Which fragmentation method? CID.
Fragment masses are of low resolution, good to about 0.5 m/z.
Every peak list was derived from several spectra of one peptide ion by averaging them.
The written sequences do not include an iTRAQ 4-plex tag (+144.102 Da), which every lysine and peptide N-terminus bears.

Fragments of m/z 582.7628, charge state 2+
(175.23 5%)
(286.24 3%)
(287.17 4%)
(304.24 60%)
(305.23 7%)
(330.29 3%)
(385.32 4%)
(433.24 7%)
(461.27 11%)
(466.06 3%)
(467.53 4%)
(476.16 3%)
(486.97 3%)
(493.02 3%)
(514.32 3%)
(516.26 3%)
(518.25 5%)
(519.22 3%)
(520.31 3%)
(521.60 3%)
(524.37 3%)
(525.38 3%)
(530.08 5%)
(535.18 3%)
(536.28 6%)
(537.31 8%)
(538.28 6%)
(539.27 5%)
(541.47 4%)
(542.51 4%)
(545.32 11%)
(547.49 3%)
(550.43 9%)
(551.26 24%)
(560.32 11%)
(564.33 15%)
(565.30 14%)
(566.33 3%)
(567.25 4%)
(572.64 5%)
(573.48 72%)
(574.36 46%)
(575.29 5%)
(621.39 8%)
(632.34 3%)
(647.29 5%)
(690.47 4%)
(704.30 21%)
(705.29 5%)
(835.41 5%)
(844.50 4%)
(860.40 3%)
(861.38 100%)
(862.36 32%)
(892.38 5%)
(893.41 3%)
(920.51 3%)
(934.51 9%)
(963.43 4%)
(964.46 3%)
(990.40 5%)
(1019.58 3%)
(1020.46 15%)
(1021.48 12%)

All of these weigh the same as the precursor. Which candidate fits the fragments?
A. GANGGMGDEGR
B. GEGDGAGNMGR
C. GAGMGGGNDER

(C)

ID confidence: secure
Fragment assignments: 175.23 -> y1 | 304.24 -> y2 | 647.29 -> y6 | 704.30 -> y7 | 835.41 -> y8 | 892.38 -> y9 | 963.43 -> y10 | 330.29 -> b3 | 461.27 -> b4 | 518.25 -> b5 | 575.29 -> b6 | 632.34 -> b7 | 861.38 -> b9 | 990.40 -> b10 | 286.24 -> y2-H2O | 516.26 -> y4-NH3 | 433.24 -> a4 | 573.48 -> p-H2O++ | 705.29 -> y7 isotope | 862.36 -> b9 isotope | 893.41 -> y9 isotope | 964.46 -> y10 isotope